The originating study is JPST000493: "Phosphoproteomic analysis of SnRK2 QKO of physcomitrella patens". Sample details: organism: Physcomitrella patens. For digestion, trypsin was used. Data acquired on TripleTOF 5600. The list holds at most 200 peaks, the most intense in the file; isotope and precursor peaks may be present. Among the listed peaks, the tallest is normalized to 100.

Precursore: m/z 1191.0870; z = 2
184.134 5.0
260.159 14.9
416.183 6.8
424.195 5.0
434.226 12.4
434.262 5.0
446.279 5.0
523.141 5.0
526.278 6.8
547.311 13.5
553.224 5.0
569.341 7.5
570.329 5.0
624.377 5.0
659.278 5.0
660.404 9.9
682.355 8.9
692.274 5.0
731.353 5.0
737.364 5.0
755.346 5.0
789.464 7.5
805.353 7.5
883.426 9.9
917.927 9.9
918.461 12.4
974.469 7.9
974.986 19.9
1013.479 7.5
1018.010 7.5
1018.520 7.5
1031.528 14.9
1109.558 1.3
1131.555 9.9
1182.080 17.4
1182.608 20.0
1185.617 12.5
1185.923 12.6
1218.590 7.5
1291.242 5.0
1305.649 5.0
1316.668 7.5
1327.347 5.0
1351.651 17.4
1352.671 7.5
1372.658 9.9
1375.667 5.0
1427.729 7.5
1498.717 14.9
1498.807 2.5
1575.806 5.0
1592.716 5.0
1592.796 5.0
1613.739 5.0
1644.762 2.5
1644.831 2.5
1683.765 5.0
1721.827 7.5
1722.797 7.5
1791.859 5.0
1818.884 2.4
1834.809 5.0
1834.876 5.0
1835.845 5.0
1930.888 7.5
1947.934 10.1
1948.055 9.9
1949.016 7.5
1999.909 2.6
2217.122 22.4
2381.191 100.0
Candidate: VLNLEEGGAFTSSSAEEILSSLQ
How sure: very strong
PTMs: none; Chemical formula: C102H165N25O40; Calculated monoisotopic mass: 2380.1646 Da; Precursor mass error: -2.1 ppm; Explained intensity: 30%; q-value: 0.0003; Termini: one end was not made by the enzyme; Stretches of unproven order: V1-E6, G7-A9, S14-A15, L22-Q23
Matched peaks: 260.159 [y2] | 434.226 [y4] | 547.311 [y5] | 660.404 [y6] | 918.461 [y8] | 1351.651 [y13] | 1498.717 [y14] | 1683.765 [y17] | 1131.555 [b11] | 1218.590 [b12] | 1305.649 [b13] | 1592.716 [b16] | 1834.876 [b18] | 1947.934 [b19] | 1013.479 [b10-NH3] | 1930.888 [b19-NH3] | 2217.122 [b22-H2O] | 1182.080 [prec-H2O++]